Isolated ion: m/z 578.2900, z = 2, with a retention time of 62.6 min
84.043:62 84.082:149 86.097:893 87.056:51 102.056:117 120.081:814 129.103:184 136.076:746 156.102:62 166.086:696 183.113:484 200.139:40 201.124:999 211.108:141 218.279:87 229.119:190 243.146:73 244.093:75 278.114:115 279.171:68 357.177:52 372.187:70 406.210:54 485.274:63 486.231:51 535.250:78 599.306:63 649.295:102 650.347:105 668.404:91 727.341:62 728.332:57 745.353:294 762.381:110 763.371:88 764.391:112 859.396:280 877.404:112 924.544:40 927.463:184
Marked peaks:
y1 +F 166.086
y2 +L 279.171
y5 +KEN 650.347
y6 +N 764.391
y7 +Y 927.463
b2 +EV 229.119
b6 763.371
b7 +N 877.404
b2-H2O 211.108
b6-H2O 745.353
b7-H2O 859.396
a1 102.056
a2 201.124
internal-NK 243.146
internal-EN 244.093
internal-YN 278.114
internal-ENL 357.177
internal-NKE 372.187
internal-YNK 406.210
internal-KENL 485.274
internal-NKEN 486.231
internal-YNKE 535.250
E-H2O immonium 84.043
K-NH3 immonium 84.082
L/I immonium 86.097
N immonium 87.056
F immonium 120.081
Y immonium 136.076
Top hit: EVYNKENLF
Probability: 99%
Alternative assignments: nothing close
Modified residues: none
Chemical formula: C53H78N12O17
Calculated monoisotopic mass: 1154.5608 Da
Precursor error: +4.0 ppm
Cleavages seen: 6 of 8
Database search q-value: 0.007
Taxon: Homo sapiens
Observed mass: 1154.565 Da
Stretches of unproven order: E1-V2, K5-E6

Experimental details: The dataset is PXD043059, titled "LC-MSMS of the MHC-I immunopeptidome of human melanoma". The sample comes from Homo sapiens. Sample details: extract: MHC class I immunoprecipitated peptides. The workflow contained no protease digestion step. Analysis was carried out on orbitrap.